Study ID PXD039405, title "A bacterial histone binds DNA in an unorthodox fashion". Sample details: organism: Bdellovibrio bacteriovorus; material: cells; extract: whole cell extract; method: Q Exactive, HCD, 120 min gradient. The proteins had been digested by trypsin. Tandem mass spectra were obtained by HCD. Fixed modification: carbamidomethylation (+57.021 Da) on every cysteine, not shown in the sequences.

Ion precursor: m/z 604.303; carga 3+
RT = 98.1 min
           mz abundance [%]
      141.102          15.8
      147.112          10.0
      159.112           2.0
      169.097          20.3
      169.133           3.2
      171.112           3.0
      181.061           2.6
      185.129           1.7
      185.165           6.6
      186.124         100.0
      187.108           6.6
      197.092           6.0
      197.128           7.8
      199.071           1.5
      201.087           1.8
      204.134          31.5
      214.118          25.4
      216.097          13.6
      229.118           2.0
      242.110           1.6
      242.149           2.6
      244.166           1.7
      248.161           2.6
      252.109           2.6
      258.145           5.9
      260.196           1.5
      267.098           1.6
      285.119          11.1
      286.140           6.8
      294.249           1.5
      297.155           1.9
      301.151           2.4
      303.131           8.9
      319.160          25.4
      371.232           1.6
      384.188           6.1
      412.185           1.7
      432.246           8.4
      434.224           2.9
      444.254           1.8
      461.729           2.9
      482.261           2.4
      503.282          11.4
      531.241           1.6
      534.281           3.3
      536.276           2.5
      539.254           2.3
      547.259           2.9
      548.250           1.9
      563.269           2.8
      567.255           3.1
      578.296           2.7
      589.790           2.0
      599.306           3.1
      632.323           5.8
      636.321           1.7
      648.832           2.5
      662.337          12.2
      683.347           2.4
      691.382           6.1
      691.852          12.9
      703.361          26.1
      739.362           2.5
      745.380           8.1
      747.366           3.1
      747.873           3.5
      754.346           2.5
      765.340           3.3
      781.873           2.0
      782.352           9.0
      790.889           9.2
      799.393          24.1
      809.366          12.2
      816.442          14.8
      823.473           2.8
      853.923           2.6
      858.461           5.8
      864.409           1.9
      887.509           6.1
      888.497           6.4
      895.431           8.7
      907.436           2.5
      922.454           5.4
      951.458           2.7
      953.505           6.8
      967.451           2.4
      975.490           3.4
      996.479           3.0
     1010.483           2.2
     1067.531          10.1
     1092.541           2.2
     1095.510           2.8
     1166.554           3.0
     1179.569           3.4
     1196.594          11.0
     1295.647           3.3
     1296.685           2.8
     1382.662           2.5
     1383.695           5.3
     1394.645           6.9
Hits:
1. NVSQSVENHIAEAIDGK - high, 99%
PTMs: none; Chemical formula: C75H123N23O29; Theoretical neutral mass: 1809.8857 Da; Share of listed intensity explained: 59%; Order taken from the database: N1-V2
Peak assignments: 147.112 y1 | 204.134 y2 | 319.160 y3 | 432.246 y4 | 503.282 y5 | 632.323 y6 | 703.361 y7 | 816.442 y8 | 953.505 y9 | 534.281 y10^2 | 1196.594 y11 | 1295.647 y12 | 691.852 y13^2 | 799.393 y15^2 | 214.118 b2 | 301.151 b3 | 1179.569 b11 | 187.108 y2-NH3 | 589.790 y11-H2O^2 | 747.366 y14-NH3^2 | 790.889 y15-NH3^2 | 197.092 b2-NH3 | 412.185 b4-NH3 | 186.124 a2 | 185.129 int(IA) | 201.087 int(AE) | 216.097 int(SQ) | 229.118 int(VE) | 252.109 int(NH) | 285.119 int(SQS-H2O) | 286.140 int(IDG) | 303.131 int(SQS) | 747.873 y14-NH3^2+i